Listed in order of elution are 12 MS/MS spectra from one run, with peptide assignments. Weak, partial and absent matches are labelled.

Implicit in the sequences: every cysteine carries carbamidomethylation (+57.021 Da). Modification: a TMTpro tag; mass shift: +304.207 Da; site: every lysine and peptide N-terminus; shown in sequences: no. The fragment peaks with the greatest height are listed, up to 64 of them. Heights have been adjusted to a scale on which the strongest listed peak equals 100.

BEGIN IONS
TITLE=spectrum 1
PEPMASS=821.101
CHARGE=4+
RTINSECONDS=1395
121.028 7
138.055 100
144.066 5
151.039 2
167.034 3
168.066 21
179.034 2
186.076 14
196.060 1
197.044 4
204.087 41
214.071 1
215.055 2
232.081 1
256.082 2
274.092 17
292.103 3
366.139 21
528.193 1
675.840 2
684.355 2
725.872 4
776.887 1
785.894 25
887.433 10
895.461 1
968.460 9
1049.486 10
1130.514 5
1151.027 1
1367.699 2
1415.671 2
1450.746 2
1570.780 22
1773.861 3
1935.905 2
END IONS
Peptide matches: none found

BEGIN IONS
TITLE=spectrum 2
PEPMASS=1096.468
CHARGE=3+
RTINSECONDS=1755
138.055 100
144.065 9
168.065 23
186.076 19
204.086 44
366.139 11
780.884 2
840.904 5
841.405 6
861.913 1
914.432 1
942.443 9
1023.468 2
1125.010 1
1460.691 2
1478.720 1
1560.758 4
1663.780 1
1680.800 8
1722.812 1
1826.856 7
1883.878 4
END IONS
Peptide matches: no reliable match

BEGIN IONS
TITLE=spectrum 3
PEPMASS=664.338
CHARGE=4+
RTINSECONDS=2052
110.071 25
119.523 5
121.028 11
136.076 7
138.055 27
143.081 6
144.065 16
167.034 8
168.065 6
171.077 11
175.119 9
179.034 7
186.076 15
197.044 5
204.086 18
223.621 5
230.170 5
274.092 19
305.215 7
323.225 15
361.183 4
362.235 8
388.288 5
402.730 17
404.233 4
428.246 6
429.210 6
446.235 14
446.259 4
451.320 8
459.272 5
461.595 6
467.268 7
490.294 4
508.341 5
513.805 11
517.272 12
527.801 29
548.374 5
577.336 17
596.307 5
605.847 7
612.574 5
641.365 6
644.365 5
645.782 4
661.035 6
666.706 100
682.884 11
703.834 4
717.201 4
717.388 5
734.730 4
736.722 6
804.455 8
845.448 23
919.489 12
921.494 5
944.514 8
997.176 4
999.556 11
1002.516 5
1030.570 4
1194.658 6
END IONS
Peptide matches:
1. RVEDLHVGATVAPSSR + O-linked sugar of composition HexNAc1Hex1NeuAc1 (+656.228 Da) (site open) | 90%
Fragment annotation:
- 175.12: y1
- 446.24: y4
- 223.62: y4++
- 517.27: y5
- 717.39: y7
- 845.45: y9
- 944.51: y10
- 1194.66: y12
- 804.46: b4
- 402.73: b4++
- 459.27: b5++
- 527.80: b6++
- 577.34: b7++
- 605.85: b8++
- 404.23: b8+++
- 641.37: b9++
- 461.60: b10+++
- 429.21: y4-NH3
- 682.88: b10-H2O++
- 138.06: HexNAc fragment
- 144.07: HexNAc fragment
- 168.07: HexNAc-2H2O
- 186.08: HexNAc-H2O
- 204.09: HexNAc
- 274.09: NeuAc-H2O
- 666.71: Y0+++
- 999.56: Y0++
- 110.07: imm(H)
- 305.22: cleaved tag

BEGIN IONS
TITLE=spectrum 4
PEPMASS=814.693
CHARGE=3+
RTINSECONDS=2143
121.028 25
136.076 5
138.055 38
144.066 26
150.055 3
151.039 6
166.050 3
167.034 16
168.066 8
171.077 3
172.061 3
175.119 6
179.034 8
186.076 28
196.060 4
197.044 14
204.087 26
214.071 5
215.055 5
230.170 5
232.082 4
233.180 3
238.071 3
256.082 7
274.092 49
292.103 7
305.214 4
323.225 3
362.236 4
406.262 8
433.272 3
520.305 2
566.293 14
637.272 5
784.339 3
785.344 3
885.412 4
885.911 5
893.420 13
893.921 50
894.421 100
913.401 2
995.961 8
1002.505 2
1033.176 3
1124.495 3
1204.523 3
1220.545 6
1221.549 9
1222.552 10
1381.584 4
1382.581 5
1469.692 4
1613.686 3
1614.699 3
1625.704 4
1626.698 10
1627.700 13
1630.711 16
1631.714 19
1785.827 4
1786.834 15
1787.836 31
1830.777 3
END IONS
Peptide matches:
1. TCPPNQFSCASGR + O-linked sugar of composition HexNAc1Hex1NeuAc1 (+656.228 Da) (site open) | 90%
Fragment annotation:
- 175.12: y1
- 637.27: y6
- 784.34: y7
- 1220.55: y11
- 406.26: b1
- 566.29: b2
- 1002.51: b6
- 138.06: HexNAc fragment
- 144.07: HexNAc fragment
- 168.07: HexNAc-2H2O
- 186.08: HexNAc-H2O
- 204.09: HexNAc
- 274.09: NeuAc-H2O
- 292.10: NeuAc
- 893.42: Y0++
- 1785.83: Y0
- 305.21: cleaved tag

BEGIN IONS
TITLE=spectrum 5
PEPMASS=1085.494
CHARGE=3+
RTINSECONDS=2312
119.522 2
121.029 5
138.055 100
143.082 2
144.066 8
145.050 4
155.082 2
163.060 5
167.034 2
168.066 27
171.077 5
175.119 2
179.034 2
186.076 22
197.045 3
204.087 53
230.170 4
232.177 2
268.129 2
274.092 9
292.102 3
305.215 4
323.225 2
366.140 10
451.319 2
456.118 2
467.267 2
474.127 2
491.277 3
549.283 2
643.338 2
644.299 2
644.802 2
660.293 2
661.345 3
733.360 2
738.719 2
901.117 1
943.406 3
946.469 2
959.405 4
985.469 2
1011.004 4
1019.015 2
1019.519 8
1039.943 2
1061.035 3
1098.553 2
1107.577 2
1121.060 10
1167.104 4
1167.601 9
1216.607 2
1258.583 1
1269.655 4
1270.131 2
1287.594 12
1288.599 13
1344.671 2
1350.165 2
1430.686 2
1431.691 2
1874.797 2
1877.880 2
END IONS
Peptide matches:
1. FGTCSQLCNNTK with an N-glycan of about 1216 Da, composition not settled | 90%
Fragment annotation:
- 451.32: y1
- 985.47: b6
- 1098.55: b7
- 1258.58: b8
- 138.06: HexNAc fragment
- 144.07: HexNAc fragment
- 168.07: HexNAc-2H2O
- 186.08: HexNAc-H2O
- 204.09: HexNAc
- 366.14: HexHexNAc
- 1019.52: Y0++
- 1121.06: Y1++
- 305.22: cleaved tag

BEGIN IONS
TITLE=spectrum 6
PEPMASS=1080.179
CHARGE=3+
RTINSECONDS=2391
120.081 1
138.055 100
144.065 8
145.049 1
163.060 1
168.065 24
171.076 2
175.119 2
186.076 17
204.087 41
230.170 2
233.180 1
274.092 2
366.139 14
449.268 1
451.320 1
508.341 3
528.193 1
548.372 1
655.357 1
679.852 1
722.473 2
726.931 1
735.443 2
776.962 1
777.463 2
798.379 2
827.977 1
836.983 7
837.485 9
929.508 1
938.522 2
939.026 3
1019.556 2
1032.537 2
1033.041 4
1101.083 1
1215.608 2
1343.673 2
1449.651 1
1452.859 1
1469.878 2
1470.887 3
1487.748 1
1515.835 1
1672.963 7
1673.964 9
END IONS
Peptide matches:
1. TLNDTLGK, glycosylated (about 1769 Da of glycan, composition uncertain) | 90%
Fragment annotation:
- 451.32: y1
- 508.34: y2
- 722.47: y4
- 1019.56: b7
- 138.06: HexNAc fragment
- 144.07: HexNAc fragment
- 168.07: HexNAc-2H2O
- 186.08: HexNAc-H2O
- 204.09: HexNAc
- 366.14: HexHexNAc
- 528.19: Hex2HexNAc
- 735.44: Y0++
- 836.98: Y1++
- 938.52: Y2++
- 1469.88: Y0
- 1672.96: Y1
- 837.49: Y1++ isotope
- 939.03: Y2++ isotope
- 1673.96: Y1 isotope

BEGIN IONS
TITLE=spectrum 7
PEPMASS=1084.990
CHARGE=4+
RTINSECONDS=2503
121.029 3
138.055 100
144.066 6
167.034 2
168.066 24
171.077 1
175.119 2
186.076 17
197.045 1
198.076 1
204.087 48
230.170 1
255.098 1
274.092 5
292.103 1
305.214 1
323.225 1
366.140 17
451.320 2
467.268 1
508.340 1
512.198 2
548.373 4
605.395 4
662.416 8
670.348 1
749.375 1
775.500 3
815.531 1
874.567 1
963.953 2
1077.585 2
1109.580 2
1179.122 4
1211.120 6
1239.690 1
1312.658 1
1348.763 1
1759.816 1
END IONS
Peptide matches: unidentified

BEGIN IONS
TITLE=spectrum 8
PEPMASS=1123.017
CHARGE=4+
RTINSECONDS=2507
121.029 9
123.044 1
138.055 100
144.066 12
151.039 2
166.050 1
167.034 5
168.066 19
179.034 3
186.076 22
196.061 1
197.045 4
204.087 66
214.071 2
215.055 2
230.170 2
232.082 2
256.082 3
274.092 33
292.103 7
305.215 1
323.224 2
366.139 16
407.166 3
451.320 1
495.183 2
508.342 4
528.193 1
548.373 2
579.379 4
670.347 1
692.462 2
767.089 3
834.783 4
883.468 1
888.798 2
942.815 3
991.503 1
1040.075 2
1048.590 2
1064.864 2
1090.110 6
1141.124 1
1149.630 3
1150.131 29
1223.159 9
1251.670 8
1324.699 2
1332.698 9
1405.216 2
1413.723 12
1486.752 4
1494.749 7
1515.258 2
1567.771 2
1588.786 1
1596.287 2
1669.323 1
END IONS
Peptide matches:
1. SHN[Glycan:HexNAc5Hex4Fuc1NeuAc2]RSEEFLIAGK as its M+1 isotope | 90%
Molecular formula: C172[13C]14H301N29[15N]4O92
Taxon: Homo sapiens
Fragment annotation:
- 451.32: y1
- 508.34: y2
- 579.38: y3
- 692.46: y4
- 138.06: HexNAc fragment
- 144.07: HexNAc fragment
- 168.07: HexNAc-2H2O
- 186.08: HexNAc-H2O
- 204.09: HexNAc
- 274.09: NeuAc-H2O
- 292.10: NeuAc
- 366.14: HexHexNAc
- 528.19: Hex2HexNAc
- 767.09: Y1+++
- 834.78: Y2+++
- 883.47: Y2+Fuc+++
- 888.80: Y3+++
- 942.82: Y4+++
- 1048.59: Y0++
- 1150.13: Y1++
- 1223.16: Y1+Fuc++
- 1251.67: Y2++
- 1324.70: Y2+Fuc++
- 1332.70: Y3++
- 1413.72: Y4++
- 1494.75: Y5++
- 305.22: cleaved tag

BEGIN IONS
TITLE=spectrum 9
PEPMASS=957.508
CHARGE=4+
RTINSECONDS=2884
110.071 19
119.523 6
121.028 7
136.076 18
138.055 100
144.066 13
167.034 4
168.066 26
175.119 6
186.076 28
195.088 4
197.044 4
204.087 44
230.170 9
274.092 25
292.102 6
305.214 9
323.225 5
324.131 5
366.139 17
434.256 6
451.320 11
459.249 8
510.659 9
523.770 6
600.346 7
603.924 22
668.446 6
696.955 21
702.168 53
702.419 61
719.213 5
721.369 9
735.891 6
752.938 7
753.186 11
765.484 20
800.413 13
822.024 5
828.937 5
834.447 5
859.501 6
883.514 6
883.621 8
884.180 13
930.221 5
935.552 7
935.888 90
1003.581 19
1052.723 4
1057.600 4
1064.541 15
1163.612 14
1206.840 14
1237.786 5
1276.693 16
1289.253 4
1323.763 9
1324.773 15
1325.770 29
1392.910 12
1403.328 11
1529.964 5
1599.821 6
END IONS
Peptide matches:
1. EGETITEVIHGEPIIKK with O-linked sugar of composition HexNAc2Hex2NeuAc1 (+1021.360 Da) (unlocalised) | 90%
Fragment annotation:
- 451.32: y1
- 883.62: y2
- 1206.84: y5
- 603.92: y5++
- 668.45: y6++
- 1392.91: y7
- 696.96: y7++
- 1529.96: y8
- 765.48: y8++
- 510.66: y8+++
- 822.02: y9++
- 434.26: b1
- 721.37: b4
- 834.45: b5
- 1064.54: b7
- 1163.61: b8
- 1276.69: b9
- 735.89: b11++
- 1599.82: b12
- 800.41: b12++
- 138.06: HexNAc fragment
- 144.07: HexNAc fragment
- 168.07: HexNAc-2H2O
- 186.08: HexNAc-H2O
- 204.09: HexNAc
- 274.09: NeuAc-H2O
- 292.10: NeuAc
- 366.14: HexHexNAc
- 702.17: Y0++++
- 752.94: Y1++++
- 935.89: Y0+++
- 1003.58: Y1+++
- 1403.33: Y0++
- 195.09: int. HG
- 324.13: int. HGE
- 110.07: imm(H)
- 305.21: cleaved tag
- 702.42: Y0++++ isotope
- 753.19: Y1++++ isotope

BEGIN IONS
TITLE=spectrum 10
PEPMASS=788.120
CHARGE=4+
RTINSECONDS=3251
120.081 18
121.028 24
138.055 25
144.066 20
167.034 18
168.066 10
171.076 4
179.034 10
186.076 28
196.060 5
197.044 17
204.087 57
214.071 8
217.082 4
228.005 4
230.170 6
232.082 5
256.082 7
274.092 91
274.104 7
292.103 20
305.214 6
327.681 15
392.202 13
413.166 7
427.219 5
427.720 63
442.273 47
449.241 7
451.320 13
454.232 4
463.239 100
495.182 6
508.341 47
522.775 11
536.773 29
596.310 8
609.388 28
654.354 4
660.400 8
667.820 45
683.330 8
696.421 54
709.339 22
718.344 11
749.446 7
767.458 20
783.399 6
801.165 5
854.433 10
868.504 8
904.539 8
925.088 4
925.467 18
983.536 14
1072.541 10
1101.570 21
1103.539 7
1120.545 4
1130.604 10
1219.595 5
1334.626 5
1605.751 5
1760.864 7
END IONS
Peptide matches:
1. HPDEAAFFDTASTGK + O-linked sugar of composition HexNAc1Hex1NeuAc2 (+947.323 Da) (site open) | 90%
Fragment annotation:
- 451.32: y1
- 508.34: y2
- 609.39: y3
- 696.42: y4
- 767.46: y5
- 868.50: y6
- 983.54: y7
- 1130.60: y8
- 1760.86: y14
- 442.27: b1
- 654.35: b3
- 327.68: b3++
- 783.40: b4
- 392.20: b4++
- 854.43: b5
- 427.72: b5++
- 925.47: b6
- 463.24: b6++
- 1072.54: b7
- 536.77: b7++
- 1219.60: b8
- 1334.63: b9
- 667.82: b9++
- 718.34: b10++
- 749.45: y5-H2O
- 454.23: b6-H2O++
- 709.34: b10-H2O++
- 138.06: HexNAc fragment
- 144.07: HexNAc fragment
- 168.07: HexNAc-2H2O
- 186.08: HexNAc-H2O
- 204.09: HexNAc
- 274.09: NeuAc-H2O
- 292.10: NeuAc
- 1101.57: Y0++
- 217.08: int. DT
- 413.17: int. PDEA
- 120.08: imm(F)
- 305.21: cleaved tag

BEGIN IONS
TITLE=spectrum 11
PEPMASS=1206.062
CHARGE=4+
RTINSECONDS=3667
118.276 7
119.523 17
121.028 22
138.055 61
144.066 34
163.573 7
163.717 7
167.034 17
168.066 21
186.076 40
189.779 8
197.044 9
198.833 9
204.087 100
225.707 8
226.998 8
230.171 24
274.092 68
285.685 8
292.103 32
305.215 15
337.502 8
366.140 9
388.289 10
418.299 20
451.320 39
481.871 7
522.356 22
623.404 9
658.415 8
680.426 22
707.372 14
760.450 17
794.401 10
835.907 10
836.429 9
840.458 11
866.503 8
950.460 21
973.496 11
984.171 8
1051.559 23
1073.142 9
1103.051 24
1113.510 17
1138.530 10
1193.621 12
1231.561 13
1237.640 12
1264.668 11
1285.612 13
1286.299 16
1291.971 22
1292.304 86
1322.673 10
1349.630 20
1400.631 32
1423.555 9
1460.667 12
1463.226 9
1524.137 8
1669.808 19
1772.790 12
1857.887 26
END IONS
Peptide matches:
1. LCEQDSTFDGVTDKPILDCCACGTAK + O-linked sugar of composition HexNAc1Hex1NeuAc2 (+947.323 Da) (site open) | 90%
Fragment annotation:
- 451.32: y1
- 522.36: y2
- 623.40: y3
- 680.43: y4
- 840.46: y5
- 1231.56: y8
- 1669.81: y12
- 1051.56: y13++
- 1237.64: y17++
- 418.30: b1
- 707.37: b3
- 950.46: b5
- 1138.53: b7
- 1285.61: b8
- 1400.63: b9
- 1772.79: b13
- 1103.05: b14++
- 1264.67: b17++
- 138.06: HexNAc fragment
- 144.07: HexNAc fragment
- 168.07: HexNAc-2H2O
- 186.08: HexNAc-H2O
- 204.09: HexNAc
- 274.09: NeuAc-H2O
- 292.10: NeuAc
- 366.14: HexHexNAc
- 1291.97: Y0+++
- 305.22: cleaved tag
- 1292.30: Y0+++ isotope

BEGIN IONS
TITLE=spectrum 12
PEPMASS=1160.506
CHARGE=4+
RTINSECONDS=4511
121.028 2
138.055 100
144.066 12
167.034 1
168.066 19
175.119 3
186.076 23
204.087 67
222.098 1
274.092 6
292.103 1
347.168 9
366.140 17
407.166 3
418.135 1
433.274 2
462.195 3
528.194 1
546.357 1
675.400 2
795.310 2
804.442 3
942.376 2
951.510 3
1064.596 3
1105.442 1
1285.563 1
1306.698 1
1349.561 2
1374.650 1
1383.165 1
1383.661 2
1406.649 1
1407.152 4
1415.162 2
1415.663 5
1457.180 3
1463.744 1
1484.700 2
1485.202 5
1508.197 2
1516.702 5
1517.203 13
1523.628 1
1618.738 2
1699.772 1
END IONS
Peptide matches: no reliable match

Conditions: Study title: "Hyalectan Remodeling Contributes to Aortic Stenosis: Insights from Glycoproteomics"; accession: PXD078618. Sample origin: Homo sapiens. Glycoproteomic profiling of human aortic valve leaflets to study extracellular matrix and proteoglycan (hyalectan) remodeling in calcific aortic valve disease. Control valves from transplant donors were compared with noncalcified and calcified regions of diseased valves, multiplexed by TMTpro labelling with a pooled reference channel. The sample: material: aortic valve leaflet; extract: guanidine HCl extract, glycopeptide enriched (HILIC-Z); multiplexed groups: control valve, noncalcified and calcified regions of diseased valve, pooled reference. Protease: trypsin. The measurements used Orbitrap Ascend as the mass spectrometer and HCD for fragmentation.